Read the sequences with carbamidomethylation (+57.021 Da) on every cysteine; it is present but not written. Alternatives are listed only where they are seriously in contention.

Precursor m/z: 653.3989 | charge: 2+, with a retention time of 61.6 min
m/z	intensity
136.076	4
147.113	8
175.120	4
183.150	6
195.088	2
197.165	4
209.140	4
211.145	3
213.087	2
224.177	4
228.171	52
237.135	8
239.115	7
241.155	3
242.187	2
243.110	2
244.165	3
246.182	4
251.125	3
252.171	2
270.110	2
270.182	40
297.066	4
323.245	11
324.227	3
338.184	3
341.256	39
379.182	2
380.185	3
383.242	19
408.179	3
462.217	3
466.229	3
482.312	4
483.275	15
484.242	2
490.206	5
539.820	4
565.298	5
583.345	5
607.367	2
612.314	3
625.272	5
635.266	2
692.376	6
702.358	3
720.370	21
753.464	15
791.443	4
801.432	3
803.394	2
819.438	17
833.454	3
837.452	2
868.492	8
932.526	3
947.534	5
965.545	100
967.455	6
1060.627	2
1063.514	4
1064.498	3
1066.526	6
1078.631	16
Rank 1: VKIPDGLTVHVK
Match confidence: confident
Other possibilities: none found
Modified residues: none
Formula: C60H104N16O16
Calculated mass: 1304.7816 Da
Intensity explained: 61%
Organism: Bombyx mori
Order not fixed by the main ion series: V1-K2, G6-T8
Identified fragments: {"y1": 147.113, "internal VH-28": 209.140, "b2-17": 211.145, "internal PD": 213.087, "b2": 228.171, "internal VH": 237.135, "internal KI": 242.187, "y2": 246.182, "internal PDG": 270.110, "b3-18": 323.245, "b3-17": 324.227, "internal TVH": 338.184, "b3": 341.256, "y3": 383.242, "y4": 482.312, "y9^2": 483.275, "internal PDGLT": 484.242, "y10^2": 539.820, "y7": 753.464, "y8": 868.492, "y9-18": 947.534, "y9": 965.545, "b10": 1060.627, "y10": 1078.631}

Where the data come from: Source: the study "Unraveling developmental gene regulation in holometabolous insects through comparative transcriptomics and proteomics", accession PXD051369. The sample was prepared from Bombyx mori. Conditions of this sample: material: whole animal; time: pupa, day 3 post-pupation; stage: pupa. Proteins were proteolysed with trypsin. Fragmentation by HCD; spectra measured on Orbitrap Exploris 480.